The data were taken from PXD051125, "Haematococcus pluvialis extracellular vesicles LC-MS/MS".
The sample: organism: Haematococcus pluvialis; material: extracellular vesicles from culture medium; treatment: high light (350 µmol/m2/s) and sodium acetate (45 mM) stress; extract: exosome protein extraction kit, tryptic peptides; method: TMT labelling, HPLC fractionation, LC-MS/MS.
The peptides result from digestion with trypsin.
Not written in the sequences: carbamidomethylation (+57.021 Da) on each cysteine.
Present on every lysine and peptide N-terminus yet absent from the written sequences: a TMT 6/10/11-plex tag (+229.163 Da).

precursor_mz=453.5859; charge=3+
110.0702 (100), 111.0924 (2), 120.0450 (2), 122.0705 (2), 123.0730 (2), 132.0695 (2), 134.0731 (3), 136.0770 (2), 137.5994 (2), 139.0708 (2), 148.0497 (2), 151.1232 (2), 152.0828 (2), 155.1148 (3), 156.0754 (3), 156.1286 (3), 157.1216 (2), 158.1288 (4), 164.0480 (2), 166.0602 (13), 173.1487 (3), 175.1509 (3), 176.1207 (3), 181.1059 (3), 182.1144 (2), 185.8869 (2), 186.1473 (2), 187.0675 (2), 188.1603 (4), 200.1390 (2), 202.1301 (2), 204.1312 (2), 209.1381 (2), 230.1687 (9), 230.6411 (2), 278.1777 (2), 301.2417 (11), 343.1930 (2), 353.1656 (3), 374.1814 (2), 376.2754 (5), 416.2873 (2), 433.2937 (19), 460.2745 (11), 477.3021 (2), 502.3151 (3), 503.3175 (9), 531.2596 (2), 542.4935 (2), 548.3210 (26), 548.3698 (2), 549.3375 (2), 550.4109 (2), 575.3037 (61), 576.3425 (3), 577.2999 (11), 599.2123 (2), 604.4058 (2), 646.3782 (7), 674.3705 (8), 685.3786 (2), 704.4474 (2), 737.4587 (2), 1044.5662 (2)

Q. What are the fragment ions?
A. 376.2754: y1; 433.2937: y2; 548.3210: y3; 685.3786: y4; 343.1930: y4++; 460.2745: b2; 575.3037: b3; 674.3705: b4; 301.2417: a1; 646.3782: a4; 110.0702: immonium H; 230.1687: intact tag

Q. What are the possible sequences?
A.
1. VMDVHDGK (99%)

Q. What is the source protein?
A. Keratin, type I cytoskeletal 14 (KRT14, P02533, Homo sapiens), residues 452 to 459.

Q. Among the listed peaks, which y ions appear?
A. y1, y2, y3 and y4.

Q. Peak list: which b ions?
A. b2, b3 and b4.

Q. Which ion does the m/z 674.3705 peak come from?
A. Ion b4 is the peak at m/z 674.3705: the first 4 residues (VMDV), charge 1+.